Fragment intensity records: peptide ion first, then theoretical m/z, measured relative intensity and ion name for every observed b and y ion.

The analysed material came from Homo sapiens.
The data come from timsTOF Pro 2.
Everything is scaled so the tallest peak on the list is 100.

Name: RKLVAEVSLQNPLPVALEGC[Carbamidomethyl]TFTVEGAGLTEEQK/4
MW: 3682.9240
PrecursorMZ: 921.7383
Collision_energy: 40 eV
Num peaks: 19
498.814 14 b9++
533.257 80 y4
562.843 50 b10++
619.864 80 b11++
634.304 100 y5
668.391 98 b12++
704.851 12 y13++
724.933 50 b13++
804.410 51 y7
875.447 30 y8
932.468 19 y9
979.575 36 b18++
1008.086 12 b19++
1061.511 55 y10
1088.101 38 b20++
1160.579 25 y11
1175.086 46 y22++
1262.683 61 b23++
1312.217 14 b24++

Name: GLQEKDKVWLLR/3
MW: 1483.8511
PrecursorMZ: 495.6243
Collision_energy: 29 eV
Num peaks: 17
288.203 22 y2
299.171 48 b3
401.287 21 y3
428.214 28 b4
449.753 52 b8++
529.329 28 y8++
542.793 21 b9++
556.309 32 b5
587.366 100 y4
593.851 80 y9++
671.336 23 b6
686.435 62 y5
814.530 64 y6
898.499 11 b8
929.557 50 y7
1057.652 51 y8
1186.694 22 y9

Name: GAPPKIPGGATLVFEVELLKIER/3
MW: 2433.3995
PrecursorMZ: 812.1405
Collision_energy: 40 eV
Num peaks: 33
417.246 100 y3
450.779 76 y7++
474.269 42 b11++
500.313 40 y8++
530.811 50 b12++
545.341 70 y4
564.350 32 b6
564.835 23 y9++
580.345 55 b13++
638.369 43 y10++
653.880 79 b14++
658.425 19 y5
687.903 11 y11++
718.401 30 b15++
771.509 9 y6
775.446 27 b9
794.969 32 y13++
846.483 11 b10
887.509 30 y16++
900.551 23 y7
936.035 35 y17++
947.531 35 b11
992.578 60 y18++
999.620 55 y8
1056.625 67 y19++
1060.615 39 b12
1105.151 22 y20++
1128.662 18 y9
1275.731 39 y10
1306.752 40 b14
1374.799 29 y11
1435.794 9 b15
1487.883 23 y12

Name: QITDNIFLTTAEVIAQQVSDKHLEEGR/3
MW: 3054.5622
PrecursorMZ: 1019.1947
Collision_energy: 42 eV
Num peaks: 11
572.267 100 b5
685.352 27 b6
832.420 15 b7
1005.516 67 y18++
1056.040 74 y19++
1112.582 24 y20++
1186.116 80 y21++
1242.658 50 y22++
1299.680 46 y23++
1357.193 32 y24++
1407.717 40 y25++

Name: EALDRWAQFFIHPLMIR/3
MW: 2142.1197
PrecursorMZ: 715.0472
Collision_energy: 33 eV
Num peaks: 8
485.741 51 b8++
532.328 55 y4
629.380 100 y5
686.882 94 y11++
766.439 94 y6
970.474 61 b8
1117.542 55 b9
1377.695 53 b11

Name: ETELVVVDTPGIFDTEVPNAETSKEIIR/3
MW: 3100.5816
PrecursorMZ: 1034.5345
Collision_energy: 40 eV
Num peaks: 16
360.140 54 b3
473.224 8 b4
572.293 29 b5
629.344 48 y11++
671.361 67 b6
678.878 100 y12++
770.429 35 b7
885.456 17 b8
986.504 19 b9
1058.550 40 y19++
1109.073 48 y20++
1166.587 37 y21++
1216.121 19 y22++
1257.680 8 y11
1265.655 37 y23++
1315.190 31 y24++

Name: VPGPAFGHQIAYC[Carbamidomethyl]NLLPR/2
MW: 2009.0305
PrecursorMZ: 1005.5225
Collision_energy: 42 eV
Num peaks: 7
626.330 30 b7
772.413 42 y6
935.477 70 y7
1006.514 100 y8
1119.598 30 y9
1384.715 33 y11
1441.737 33 y12

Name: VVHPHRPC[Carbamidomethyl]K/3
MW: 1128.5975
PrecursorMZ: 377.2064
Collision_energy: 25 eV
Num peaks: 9
307.143 37 y2
336.203 52 b3
349.182 49 y5++
397.708 96 y6++
404.196 74 y3
466.238 46 y7++
560.297 100 y4
697.356 55 y5
794.409 98 y6

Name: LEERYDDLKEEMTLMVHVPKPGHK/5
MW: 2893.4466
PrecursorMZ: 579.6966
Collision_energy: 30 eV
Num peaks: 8
438.246 57 y4
565.319 100 y10++
663.394 52 y6
762.462 26 y7
899.521 95 y8
921.395 64 b7
1034.479 26 b8
1162.574 24 b9

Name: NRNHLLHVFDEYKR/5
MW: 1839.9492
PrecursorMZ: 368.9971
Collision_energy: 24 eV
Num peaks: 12
261.630 47 b4++
271.151 39 b2
303.214 69 y2
318.172 63 b5++
385.194 47 b3
443.244 100 b7++
466.277 8 y3
522.253 23 b4
595.320 37 y4
635.337 35 b5
710.347 47 y5
748.421 19 b6

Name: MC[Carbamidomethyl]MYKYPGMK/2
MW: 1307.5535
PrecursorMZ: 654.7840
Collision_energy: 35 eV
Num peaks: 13
292.078 11 b2
335.175 20 y3
423.119 23 b3
432.228 100 y4
586.182 23 b4
595.291 40 y5
714.277 10 b5
723.386 14 y6
877.341 12 b6
886.449 33 y7
1017.490 6 y8
1162.455 17 b9
1177.520 5 y9

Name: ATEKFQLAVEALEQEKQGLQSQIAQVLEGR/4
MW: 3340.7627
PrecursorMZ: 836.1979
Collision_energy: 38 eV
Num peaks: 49
232.140 22 y2
302.135 8 b3
351.201 7 y6++
353.182 17 b6++
361.183 32 y3
409.724 31 b7++
430.230 3 b4
445.243 7 b8++
474.267 22 y4
494.777 10 b9++
550.807 3 y10++
559.298 54 b10++
573.336 22 y5
577.298 11 b5
594.817 31 b11++
614.836 15 y11++
651.359 10 b12++
701.394 28 y6
705.357 6 b6
715.880 11 b13++
772.431 100 y7
779.909 16 b14++
818.441 19 b7
827.965 9 y15++
844.430 3 b15++
885.515 21 y8
889.478 6 b8
892.487 13 y16++
972.507 19 b17++
988.546 19 b9
1001.018 12 b18++
1013.574 11 y9
1021.037 3 y18++
1057.560 3 b19++
1077.579 12 y19++
1100.606 12 y10
1113.098 7 y20++
1117.589 24 b10
1121.589 14 b20++
1165.105 16 b21++
1177.619 7 y21++
1188.626 19 b11
1227.153 17 y22++
1228.664 9 y11
1229.135 7 b22++
1301.710 6 b12
1341.749 11 y12
1430.753 3 b13
1526.828 3 y14

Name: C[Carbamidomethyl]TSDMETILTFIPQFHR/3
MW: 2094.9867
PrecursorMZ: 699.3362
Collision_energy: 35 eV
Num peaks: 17
342.682 43 y5++
399.224 61 y6++
459.246 22 y3
464.145 10 b4
523.283 56 y8++
587.305 21 y4
595.185 96 b5
684.358 100 y5
724.228 34 b6
797.442 77 y6
825.275 11 b7
938.359 52 b8
944.510 57 y7
1045.558 64 y8
1152.491 43 b10
1158.642 47 y9
1372.774 39 y11

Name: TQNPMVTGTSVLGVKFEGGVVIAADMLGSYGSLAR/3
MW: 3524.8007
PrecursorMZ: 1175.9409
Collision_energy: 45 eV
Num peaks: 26
230.114 51 b2
344.156 100 b3
446.272 15 y4
503.294 50 y5
572.250 15 b5
666.357 33 y6
671.318 29 b6
753.389 14 y7
772.366 15 b7
810.410 14 y8
829.387 50 b8
895.461 15 b17++
923.495 75 y9
1051.551 74 b21++
1071.057 68 y21++
1169.562 67 y11
1179.130 17 b24++
1229.620 49 b12
1240.599 19 y12
1298.694 29 y26++
1311.636 32 y13
1377.728 35 y28++
1428.252 71 y29++
1430.733 35 b29++
1591.833 56 y32++
1648.854 29 y33++